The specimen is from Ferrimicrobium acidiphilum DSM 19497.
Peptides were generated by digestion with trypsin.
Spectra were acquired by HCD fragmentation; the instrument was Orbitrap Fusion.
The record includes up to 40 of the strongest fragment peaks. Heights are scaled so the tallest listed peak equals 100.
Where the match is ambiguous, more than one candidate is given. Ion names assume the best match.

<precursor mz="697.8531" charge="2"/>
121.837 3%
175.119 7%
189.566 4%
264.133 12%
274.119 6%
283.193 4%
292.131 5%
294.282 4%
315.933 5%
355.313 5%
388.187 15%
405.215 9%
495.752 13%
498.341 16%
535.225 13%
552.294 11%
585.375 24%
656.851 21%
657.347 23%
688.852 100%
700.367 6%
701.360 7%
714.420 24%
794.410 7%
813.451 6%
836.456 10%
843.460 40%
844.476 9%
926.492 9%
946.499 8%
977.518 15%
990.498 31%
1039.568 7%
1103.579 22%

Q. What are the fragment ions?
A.
m/z 688.852: parent-H2O 2+
m/z 843.460: y7
m/z 990.498: y8
m/z 585.375: y5
m/z 714.420: y6
m/z 1103.579: y9
m/z 498.341: y4
m/z 388.187: b3-NH3
m/z 495.752: y8 2+
m/z 535.225: b4-NH3
m/z 264.133: a2
m/z 552.294: y9 2+
m/z 926.492: y8-CH4SO
m/z 405.215: b3
m/z 175.119: y1
m/z 274.119: b2-H2O
m/z 292.131: b2

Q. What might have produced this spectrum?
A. QYLM(+15.99)EESPLLR (prob. 0.99)

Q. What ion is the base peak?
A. m/z 688.852 is parent-H2O 2+: the whole peptide after loss of water.

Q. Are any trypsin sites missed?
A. The peptide contains none.

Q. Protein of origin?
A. ATP-dependent zinc metalloprotease FtsH (ftsH2, A0A0D8FQF6), residues 157 to 167.

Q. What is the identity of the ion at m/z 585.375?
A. Identity of m/z 585.375: y5 - the last 5 residues (SPLLR), charge 1+.